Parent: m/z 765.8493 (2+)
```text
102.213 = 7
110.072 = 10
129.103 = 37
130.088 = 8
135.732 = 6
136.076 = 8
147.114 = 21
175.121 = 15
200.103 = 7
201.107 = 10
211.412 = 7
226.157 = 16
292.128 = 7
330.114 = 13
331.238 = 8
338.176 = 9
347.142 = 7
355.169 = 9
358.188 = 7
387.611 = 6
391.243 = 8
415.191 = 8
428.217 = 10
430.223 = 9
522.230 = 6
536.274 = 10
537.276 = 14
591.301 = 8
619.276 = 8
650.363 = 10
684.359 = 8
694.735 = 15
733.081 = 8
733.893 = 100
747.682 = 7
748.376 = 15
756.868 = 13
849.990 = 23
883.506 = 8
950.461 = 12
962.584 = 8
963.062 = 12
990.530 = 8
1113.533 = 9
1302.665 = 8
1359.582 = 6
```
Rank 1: QAM[Oxidation]AYMLDEDTVK
Reliability: almost certain, 99%
PTMs: oxidation on M3 | Elemental formula: C64H103N15O24S2 | Calculated mass: 1529.6742 Da | Share of listed intensity explained: 23% | Cleavages seen: 6 of 12 | From protein: Large ribosomal subunit protein bL17 (rplQ, A0A8S0W6V1) | Residues: 61-73 | Taxon: Acididesulfobacillus acetoxydans | Residues the ladder does not order: Q1-A2, M6-D8, E9-V12
Interpreted peaks: 129.10 is y1-H2O+, 130.09 is y1-NH3+, 136.08 is imm(Y), 147.11 is y1+, 200.10 is b2+, 330.11 is b3-NH3+, 347.14 is b3+, 591.30 is y5+, 950.46 is y8+, 1113.53 is y9+

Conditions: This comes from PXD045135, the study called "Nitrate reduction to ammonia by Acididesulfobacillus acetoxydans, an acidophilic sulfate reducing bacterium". The biological material was derived from Acididesulfobacillus acetoxydans. Experimental condition: strain: DSM 29876; material: cells; medium: anoxic basal medium with glycerol and yeast extract; time: mid-exponential phase; treatment: nitrate as electron acceptor (20 mM nitrate). The sample was digested using trypsin. Instrument and fragmentation method: Orbitrap Exploris 480, HCD.